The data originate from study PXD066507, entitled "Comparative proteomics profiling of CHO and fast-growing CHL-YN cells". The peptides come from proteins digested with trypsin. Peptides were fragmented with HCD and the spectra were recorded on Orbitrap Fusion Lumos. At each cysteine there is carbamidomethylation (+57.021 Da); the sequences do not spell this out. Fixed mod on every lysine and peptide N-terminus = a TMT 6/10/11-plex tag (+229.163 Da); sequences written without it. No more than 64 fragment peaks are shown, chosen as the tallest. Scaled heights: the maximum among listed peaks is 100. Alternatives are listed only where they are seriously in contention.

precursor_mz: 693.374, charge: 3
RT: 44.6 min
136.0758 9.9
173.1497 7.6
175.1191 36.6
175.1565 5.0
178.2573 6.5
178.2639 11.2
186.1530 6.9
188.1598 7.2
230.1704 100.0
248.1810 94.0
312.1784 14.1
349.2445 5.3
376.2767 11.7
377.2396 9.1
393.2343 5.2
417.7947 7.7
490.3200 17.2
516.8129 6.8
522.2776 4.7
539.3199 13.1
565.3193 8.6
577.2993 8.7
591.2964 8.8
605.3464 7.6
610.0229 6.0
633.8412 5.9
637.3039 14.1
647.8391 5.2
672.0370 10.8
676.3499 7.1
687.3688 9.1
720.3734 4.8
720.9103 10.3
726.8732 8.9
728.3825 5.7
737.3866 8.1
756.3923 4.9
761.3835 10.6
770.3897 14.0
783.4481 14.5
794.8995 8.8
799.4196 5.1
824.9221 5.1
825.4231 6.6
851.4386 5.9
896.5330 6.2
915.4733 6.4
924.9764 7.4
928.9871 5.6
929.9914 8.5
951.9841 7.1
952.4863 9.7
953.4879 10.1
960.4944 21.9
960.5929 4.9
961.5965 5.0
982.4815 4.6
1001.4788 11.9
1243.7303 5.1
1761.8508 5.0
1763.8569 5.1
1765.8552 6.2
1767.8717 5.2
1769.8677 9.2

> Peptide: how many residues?
A total of 12 residues.

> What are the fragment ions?
136.0758 -> imm. Y, 230.1704 -> whole tag, 349.2445 -> a1, 376.2767 -> y1, 377.2396 -> b1, 490.3200 -> y2, 539.3199 -> y5++, 565.3193 -> b3, 605.3464 -> y3, 687.3688 -> parent-H2O+++, 720.3734 -> y4, 728.3825 -> b4, 737.3866 -> b9++, 794.8995 -> b10++, 799.4196 -> b5, 851.4386 -> y11++, 1001.4788 -> b7

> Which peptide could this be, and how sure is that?
FSTYASDKDDNK [high]

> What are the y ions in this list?
y1, y2, y3, y4, y5 and y11.

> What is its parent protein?
G-protein coupled receptor 143 (I79_015248, G3HW96), residues 433 to 444 (other genes whose proteins hold it: 6).

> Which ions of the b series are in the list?
b1, b3, b4, b5, b7, b9 and b10.

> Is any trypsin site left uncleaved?
Count: 1. Location: after K8.